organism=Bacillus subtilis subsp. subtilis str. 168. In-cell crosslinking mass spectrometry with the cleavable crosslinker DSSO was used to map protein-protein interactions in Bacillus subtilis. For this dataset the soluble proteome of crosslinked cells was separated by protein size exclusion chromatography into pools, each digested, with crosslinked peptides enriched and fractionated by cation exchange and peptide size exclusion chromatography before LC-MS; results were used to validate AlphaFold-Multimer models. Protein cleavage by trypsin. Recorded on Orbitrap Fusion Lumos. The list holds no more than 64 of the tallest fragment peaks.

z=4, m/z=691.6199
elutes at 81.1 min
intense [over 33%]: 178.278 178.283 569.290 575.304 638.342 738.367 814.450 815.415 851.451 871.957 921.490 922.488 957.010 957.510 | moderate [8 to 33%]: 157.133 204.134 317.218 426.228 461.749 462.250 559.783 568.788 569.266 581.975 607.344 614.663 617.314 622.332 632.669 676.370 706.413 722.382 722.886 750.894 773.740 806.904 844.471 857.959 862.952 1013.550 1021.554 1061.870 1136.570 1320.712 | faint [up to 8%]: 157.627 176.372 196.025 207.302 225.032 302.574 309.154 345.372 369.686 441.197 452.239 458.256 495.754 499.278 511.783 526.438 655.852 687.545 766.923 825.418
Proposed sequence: KHNELPTTSQPPIGELVALYEELGK 99%
Modifications: none
Molecular formula: C124H199N31O40
Calculated mass: 2762.4491 Da
Error: +0.5 ppm
Explained intensity: 73%
Bonds covered: 13 of 24
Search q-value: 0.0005
From protein: Protein DegV (degV, P32436)
Location: 54-78
Protein's organism: Bacillus subtilis
Precursor neutral mass: 2762.450 Da
Order not shown by the fragments: K1-L5, P6-Q10, P12-I13, G24-K25
What each peak is:
204.134: y2
317.218: y3
369.686: y6++
426.228: y7++
452.239: b8-H2O++
461.749: y8++
462.250: y8++ isotope
495.754: b9-H2O++
559.783: b10-H2O++
568.788: b10++
569.290: b10++ isotope
575.304: y5
607.344: PPIGEL internal
614.663: b17+++
617.314: b11++
622.332: b5
638.342: b18+++
722.382: b13++
738.367: y6
750.894: b14++
806.904: b15-NH3++
814.450: y15++
815.415: b15++
851.451: y7
862.952: b16-H2O++
871.957: b16++
922.488: y8
957.010: b18++
957.510: b18++ isotope
1013.550: b19++
1021.554: y9
1136.570: b10
1320.712: y12